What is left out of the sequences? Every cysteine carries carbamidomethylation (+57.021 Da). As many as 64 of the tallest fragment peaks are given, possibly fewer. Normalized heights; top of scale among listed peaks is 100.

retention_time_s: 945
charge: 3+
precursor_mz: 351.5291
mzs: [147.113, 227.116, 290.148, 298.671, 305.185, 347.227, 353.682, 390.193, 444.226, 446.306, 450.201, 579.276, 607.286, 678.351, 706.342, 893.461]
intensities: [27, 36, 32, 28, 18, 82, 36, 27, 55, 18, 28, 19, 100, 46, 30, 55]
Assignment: SRAEYVVTK
Estimated confidence: very strong, 99%
Alternatives: none
Molecular formula: C46H77N13O15 | Precursor error: -0.7 ppm | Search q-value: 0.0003 | Protein match: NADH dehydrogenase [ubiquinone] iron-sulfur protein 7, mitochondrial (Ndufs7, Q9DC70) | Protein positions: 69-77 | Species: Mus musculus | Precursor neutral mass: 1051.565 Da | Stretches of unproven order: S1-E4, V7-T8
Identified fragments:
- 147.113: y1
- 227.116: b2-NH3
- 305.185: y5++
- 347.227: y3
- 353.682: b6++
- 444.226: b4
- 446.306: y4
- 607.286: b5
- 706.342: b6

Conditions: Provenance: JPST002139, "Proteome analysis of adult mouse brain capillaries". The sample material stems from Mus musculus. Sample details: time: adult. Digestion of the proteins employed trypsin. Instrument | TripleTOF 5600.